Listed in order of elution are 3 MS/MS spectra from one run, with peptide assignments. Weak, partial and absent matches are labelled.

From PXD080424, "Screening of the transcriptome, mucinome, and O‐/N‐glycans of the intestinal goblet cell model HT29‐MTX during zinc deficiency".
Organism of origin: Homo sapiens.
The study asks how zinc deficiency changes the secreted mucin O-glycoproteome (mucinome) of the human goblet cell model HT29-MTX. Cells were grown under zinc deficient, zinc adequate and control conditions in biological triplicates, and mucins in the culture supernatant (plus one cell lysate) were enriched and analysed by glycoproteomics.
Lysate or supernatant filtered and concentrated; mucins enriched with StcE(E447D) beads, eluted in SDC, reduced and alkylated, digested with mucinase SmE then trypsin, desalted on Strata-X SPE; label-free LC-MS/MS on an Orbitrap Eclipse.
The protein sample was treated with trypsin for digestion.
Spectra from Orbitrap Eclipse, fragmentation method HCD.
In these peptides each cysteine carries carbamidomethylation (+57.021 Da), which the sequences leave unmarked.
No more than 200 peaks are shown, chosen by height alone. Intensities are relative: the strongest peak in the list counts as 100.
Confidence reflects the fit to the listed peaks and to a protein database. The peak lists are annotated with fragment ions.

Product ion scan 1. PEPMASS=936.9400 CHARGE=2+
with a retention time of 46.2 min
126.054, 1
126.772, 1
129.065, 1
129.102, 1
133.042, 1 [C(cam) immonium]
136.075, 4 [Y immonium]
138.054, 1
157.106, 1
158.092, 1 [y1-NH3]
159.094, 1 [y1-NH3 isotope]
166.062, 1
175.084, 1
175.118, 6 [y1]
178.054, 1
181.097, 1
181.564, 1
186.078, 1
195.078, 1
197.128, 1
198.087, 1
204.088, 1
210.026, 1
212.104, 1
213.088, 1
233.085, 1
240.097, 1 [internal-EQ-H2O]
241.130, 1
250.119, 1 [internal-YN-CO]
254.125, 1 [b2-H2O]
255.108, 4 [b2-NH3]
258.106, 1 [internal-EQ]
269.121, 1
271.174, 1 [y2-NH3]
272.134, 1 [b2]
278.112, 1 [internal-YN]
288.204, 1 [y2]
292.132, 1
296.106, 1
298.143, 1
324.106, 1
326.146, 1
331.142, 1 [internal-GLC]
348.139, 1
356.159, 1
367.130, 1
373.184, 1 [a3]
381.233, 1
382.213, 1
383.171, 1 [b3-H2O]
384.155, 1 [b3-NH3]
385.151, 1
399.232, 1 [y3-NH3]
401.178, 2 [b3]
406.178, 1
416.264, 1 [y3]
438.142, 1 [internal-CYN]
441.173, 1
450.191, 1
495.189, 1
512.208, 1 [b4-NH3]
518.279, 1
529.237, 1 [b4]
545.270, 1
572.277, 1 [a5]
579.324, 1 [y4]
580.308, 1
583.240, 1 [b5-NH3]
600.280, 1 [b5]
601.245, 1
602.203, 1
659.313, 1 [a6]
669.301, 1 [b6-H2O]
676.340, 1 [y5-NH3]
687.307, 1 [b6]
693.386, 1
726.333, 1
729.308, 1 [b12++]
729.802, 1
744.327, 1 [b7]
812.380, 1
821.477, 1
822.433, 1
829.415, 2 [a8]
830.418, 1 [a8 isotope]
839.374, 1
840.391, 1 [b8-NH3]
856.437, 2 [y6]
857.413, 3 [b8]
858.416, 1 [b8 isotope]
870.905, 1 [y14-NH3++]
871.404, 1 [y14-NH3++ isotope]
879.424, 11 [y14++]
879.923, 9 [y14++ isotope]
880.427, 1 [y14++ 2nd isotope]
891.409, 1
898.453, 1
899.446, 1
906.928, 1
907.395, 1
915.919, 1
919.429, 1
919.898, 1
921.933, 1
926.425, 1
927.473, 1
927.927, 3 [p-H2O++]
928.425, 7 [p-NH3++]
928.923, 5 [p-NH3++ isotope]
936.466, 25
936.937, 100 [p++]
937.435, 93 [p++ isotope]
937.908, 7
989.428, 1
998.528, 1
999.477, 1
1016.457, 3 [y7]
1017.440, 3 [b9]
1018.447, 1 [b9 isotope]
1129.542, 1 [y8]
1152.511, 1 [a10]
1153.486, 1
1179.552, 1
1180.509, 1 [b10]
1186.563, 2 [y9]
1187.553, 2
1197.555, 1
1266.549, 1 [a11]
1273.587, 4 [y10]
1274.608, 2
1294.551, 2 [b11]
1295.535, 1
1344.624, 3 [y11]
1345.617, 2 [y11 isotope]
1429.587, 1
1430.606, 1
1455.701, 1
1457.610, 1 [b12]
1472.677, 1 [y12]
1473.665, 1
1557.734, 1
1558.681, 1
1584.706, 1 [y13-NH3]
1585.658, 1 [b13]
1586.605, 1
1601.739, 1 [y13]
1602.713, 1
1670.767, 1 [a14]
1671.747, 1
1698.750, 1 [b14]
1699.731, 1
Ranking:
1. N(+0.98)REQASGLCYNYQIR [99%]
Residues whose order the peaks leave open: none

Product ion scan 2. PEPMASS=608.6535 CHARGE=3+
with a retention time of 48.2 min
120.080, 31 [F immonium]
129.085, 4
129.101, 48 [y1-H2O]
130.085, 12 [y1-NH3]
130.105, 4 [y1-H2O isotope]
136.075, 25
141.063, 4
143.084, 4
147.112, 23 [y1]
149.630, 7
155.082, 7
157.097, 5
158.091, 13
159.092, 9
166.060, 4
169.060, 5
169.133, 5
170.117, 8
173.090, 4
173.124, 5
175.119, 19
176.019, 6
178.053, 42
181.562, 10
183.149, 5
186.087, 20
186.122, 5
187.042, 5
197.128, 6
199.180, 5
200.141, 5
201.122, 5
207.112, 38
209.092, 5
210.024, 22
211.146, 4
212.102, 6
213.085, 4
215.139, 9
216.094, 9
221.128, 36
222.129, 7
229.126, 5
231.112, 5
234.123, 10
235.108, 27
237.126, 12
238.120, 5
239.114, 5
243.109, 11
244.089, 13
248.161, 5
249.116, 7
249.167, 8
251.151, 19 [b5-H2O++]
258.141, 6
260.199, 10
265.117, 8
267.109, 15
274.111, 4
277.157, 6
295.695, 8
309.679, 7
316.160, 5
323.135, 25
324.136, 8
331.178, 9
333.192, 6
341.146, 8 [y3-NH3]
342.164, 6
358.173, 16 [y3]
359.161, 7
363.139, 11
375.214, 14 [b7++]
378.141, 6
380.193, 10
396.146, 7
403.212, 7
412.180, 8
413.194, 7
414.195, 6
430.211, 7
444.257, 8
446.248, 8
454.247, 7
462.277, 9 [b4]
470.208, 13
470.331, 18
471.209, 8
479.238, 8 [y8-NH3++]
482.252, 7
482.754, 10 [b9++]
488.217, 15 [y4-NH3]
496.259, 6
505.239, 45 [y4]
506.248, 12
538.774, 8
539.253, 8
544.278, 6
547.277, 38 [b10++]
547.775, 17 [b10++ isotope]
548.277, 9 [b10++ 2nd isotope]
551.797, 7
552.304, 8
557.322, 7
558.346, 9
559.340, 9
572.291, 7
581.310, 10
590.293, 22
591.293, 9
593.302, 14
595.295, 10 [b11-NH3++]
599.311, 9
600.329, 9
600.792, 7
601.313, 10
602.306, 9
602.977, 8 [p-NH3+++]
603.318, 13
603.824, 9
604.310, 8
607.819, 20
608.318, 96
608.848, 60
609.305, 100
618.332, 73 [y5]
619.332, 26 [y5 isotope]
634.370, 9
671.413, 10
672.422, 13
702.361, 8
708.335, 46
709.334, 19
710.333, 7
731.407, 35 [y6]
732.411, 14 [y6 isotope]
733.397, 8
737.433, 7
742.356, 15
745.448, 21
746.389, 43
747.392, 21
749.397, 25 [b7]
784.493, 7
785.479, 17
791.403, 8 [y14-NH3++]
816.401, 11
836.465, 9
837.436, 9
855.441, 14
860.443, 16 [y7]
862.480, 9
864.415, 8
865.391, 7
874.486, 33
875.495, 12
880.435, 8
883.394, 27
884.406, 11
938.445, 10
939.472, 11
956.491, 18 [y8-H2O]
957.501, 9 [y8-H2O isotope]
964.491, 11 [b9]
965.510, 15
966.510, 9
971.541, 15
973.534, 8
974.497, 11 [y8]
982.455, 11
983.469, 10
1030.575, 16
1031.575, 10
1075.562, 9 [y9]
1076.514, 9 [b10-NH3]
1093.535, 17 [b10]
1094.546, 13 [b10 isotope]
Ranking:
1. KPVHGVMTNEIIFN(-17.03)NK [35%]
2. KPVHGVMTNEIIFNN(-17.03)K [35%]
The peaks do not settle the modification site.

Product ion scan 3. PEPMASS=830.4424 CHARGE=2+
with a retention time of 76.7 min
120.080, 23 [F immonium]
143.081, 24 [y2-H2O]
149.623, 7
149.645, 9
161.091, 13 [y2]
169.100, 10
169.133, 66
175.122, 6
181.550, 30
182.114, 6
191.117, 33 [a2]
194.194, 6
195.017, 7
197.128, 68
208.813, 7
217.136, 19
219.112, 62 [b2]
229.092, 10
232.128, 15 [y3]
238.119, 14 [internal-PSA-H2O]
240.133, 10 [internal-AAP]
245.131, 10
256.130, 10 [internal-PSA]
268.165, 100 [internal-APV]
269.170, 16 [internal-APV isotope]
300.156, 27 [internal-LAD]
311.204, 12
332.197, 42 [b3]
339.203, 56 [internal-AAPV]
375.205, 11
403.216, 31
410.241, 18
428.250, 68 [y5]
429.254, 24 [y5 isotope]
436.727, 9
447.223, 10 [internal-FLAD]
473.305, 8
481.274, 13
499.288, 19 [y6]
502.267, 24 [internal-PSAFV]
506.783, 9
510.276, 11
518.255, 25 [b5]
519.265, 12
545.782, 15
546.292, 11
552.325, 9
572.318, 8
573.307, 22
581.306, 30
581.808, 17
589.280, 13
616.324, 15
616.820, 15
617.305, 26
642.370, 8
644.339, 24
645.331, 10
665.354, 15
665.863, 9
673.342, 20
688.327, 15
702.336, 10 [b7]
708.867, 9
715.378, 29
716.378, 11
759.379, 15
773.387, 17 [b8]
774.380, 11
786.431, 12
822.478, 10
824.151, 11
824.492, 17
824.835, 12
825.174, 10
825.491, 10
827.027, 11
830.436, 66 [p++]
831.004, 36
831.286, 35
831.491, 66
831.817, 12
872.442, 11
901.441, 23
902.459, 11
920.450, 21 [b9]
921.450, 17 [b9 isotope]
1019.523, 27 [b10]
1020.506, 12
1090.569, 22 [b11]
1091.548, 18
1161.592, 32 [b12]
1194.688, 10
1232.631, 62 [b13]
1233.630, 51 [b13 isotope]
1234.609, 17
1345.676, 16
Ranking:
1. AFLADPSAFVAAAPVAAA [99%]
Specificity: one end was not made by the enzyme | Residues whose order the peaks leave open: A1-F2, A4-D5, P6-S7, P14-V15